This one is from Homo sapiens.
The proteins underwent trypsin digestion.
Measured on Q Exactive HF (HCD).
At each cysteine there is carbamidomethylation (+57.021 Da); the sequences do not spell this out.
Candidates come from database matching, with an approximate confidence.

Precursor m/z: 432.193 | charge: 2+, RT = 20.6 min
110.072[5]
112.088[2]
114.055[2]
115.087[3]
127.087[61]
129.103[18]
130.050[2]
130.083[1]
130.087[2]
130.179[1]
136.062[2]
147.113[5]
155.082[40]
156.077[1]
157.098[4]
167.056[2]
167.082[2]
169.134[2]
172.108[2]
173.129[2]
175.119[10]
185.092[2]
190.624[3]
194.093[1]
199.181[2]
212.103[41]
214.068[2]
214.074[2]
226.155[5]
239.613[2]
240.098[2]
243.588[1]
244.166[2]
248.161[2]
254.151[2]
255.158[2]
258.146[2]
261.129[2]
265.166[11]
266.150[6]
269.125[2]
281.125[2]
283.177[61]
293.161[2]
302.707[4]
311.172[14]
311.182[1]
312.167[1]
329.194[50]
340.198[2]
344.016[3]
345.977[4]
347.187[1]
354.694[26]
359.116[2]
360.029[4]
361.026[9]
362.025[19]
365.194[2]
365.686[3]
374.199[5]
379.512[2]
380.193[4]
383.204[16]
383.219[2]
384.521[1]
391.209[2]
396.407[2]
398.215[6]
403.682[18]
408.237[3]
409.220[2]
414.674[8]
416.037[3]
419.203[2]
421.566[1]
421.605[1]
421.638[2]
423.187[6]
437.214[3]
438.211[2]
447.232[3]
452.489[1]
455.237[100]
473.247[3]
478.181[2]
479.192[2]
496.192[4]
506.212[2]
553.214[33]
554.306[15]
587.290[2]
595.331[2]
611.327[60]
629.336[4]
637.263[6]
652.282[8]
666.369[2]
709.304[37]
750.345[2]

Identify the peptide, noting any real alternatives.
GPGVGS(ph)PGR
Confidence in the match: 99%

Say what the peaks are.
455.237  y(5)-H3PO4
283.177  a(4)
127.087  a(2)
611.327  y(7)-H3PO4
329.194  y(3)
212.103  b(3)
155.082  b(2)
709.304  y(7)
553.214  y(5)
354.694  y(8)-H3PO4²⁺
403.682  y(8)²⁺
129.103  int. GV-CO
383.204  prec-H3PO4²⁺
554.306  y(6)-H3PO4
311.172  b(4)
175.119  y(1)
652.282  y(6)
423.187  prec-H2O²⁺
398.215  y(4)-H3PO4
496.192  y(4)
157.098  int. GV
437.214  b(6)-H3PO4
254.151  int. PGV
293.161  b(4)-H2O
478.181  y(4)-H2O
112.088  immonium R-NH3
311.182  y(3)-H2O
312.167  y(3)-NH3
194.093  b(3)-H2O

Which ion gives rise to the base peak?
At m/z 455.237: y(5)-H3PO4, corresponding to the last 5 residues (GSPGR), charge 1+ after loss of phosphoric acid.

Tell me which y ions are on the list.
y1, y3, y4, y5, y6, y7 and y8.

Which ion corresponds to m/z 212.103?
That's b(3) at m/z 212.103, in other words the first 3 residues (GPG), charge 1+.

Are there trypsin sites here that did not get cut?
There are none.